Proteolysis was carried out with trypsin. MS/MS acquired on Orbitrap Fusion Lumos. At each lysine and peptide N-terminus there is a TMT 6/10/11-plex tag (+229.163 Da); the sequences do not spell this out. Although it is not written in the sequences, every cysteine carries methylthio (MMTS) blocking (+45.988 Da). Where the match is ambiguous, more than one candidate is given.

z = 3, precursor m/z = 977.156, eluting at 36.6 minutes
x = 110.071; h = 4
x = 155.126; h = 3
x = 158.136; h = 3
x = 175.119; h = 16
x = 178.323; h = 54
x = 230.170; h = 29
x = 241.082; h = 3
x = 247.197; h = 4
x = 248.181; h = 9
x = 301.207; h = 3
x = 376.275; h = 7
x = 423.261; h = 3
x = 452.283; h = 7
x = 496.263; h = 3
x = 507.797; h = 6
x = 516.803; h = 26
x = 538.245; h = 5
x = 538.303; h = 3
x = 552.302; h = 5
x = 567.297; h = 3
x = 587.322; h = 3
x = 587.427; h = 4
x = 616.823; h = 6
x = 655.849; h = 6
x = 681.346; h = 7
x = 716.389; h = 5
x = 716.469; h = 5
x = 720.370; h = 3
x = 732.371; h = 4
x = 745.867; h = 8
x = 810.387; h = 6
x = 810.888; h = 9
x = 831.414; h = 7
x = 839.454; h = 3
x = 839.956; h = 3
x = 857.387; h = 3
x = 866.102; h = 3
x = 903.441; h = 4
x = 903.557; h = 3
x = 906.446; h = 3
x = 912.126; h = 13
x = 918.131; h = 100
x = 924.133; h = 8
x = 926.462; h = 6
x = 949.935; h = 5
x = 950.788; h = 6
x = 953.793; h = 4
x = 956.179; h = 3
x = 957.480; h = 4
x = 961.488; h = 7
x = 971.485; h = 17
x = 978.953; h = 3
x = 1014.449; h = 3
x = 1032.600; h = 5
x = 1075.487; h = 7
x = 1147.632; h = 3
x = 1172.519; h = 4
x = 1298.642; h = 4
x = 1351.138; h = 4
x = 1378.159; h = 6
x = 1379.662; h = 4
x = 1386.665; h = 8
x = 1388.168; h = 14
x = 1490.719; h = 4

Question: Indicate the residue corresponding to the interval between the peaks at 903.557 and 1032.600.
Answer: It works out to 129.043, which fits glutamate (E) (residue mass 129.043).

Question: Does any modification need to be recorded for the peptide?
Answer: No modification to report.

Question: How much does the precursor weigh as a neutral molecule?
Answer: Evaluating 3 × (m/z − 1.00728) gives 2928.446 Da.

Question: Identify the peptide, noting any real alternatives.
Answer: KEEEEEEEEYDEGSNLKR (near certain)

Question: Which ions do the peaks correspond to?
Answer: 175.119 [y1] | 230.170 [intact tag] | 423.261 [b3²⁺] | 452.283 [y6²⁺] | 507.797 [y7-H2O²⁺] | 516.803 [y7²⁺] | 552.302 [b5²⁺] | 587.427 [b1] | 616.823 [b6²⁺] | 655.849 [y9²⁺] | 681.346 [b7²⁺] | 716.469 [b2] | 720.370 [y10²⁺] | 745.867 [b8²⁺] | 810.387 [b9²⁺] | 810.888 [b9²⁺+i] | 903.557 [y6] | 971.485 [p-NH3³⁺] | 1032.600 [y7] | 1147.632 [y8] | 1490.719 [b8]

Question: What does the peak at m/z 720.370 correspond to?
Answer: m/z 720.370 represents y10²⁺, namely the last 10 residues (EYDEGSNLKR), charge 2+.

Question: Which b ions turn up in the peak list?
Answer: b1, b2, b3, b5, b6, b7, b8 and b9.